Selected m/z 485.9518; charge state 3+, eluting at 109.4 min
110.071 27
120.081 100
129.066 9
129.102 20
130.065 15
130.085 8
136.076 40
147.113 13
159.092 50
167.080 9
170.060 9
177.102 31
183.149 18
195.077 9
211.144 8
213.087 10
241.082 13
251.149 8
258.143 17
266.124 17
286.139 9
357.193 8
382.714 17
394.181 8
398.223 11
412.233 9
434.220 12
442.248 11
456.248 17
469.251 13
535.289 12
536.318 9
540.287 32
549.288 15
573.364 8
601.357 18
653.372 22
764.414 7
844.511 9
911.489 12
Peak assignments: 147.113 = y1 +K; 844.511 = y7; 536.318 = y10²⁺ +GGL; 286.139 = b3 +GDL; 129.102 = y1-H2O; 130.085 = y1-NH3; 258.143 = a3
Shortlist: {"GDLVGGLDIVKELK": "90%"}
Mods: none
Molecular formula: C65H114N16O21
Calculated mass: 1454.8344 Da
Precursor mass error: -0.6 ppm
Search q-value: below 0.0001
Organism: Mus musculus
Precursor neutral mass: 1454.834 Da
Probably mixed in: EEGFPIRPHYFWPLLAGHQK (5+), giving 412.233 = y3; 469.251 = y4; 540.287 = y5; 653.372 = y6

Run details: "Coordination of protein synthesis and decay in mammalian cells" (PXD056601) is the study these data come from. This sample is of Mus musculus origin. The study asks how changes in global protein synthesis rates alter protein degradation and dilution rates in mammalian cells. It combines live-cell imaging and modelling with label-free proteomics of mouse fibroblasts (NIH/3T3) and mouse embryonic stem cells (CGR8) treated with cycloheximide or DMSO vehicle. Digestion protease: trypsin. Instrument = Orbitrap Exploris 480; fragmentation = HCD.